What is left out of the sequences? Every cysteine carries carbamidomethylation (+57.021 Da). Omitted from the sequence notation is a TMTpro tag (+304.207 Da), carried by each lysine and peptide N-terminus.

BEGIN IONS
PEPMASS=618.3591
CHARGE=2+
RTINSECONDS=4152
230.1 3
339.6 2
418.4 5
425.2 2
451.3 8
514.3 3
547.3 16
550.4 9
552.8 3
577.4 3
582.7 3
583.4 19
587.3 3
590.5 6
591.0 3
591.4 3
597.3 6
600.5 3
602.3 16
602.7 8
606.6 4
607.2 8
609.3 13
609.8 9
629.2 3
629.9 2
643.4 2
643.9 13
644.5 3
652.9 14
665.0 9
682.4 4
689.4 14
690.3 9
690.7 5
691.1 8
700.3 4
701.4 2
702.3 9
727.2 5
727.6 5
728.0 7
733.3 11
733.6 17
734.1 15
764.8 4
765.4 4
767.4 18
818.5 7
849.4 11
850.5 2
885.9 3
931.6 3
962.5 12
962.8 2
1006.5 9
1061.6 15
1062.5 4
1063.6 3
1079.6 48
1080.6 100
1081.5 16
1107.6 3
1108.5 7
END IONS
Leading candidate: LENMGLVR
Est. probability: 0.90
Alternatives: nothing close
Mods: only the fixed ones
Elemental formula: C47[13C]7H95N13[15N]2O15S
Theoretical neutral mass: 1234.7028 Da
Precursor error: +0.7 ppm
Bond coverage: 5 of 7
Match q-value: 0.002
Organism: Streptomyces formicae
Measured neutral mass: 1234.704 Da
Fragment matches: 547.3 b2, 1061.6 b7, 689.4 y6, 609.3 prec-H2O^2, 962.5 b6, 849.4 b5, 818.5 y7, 418.4 b1, 1062.5 b7+i, 850.5 b5+i, 643.4 b3-H2O

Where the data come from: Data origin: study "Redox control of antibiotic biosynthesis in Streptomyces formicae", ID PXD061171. The biological source of the sample is Streptomyces formicae. Sample conditions: material: whole-cell biomass; medium: SFM agar; time: 5 days growth. Digestion of the proteins employed trypsin. The mass spectrometer used was Orbitrap Eclipse, with CID as the fragmentation method. The fragment scans are low resolution (about ±0.5 m/z).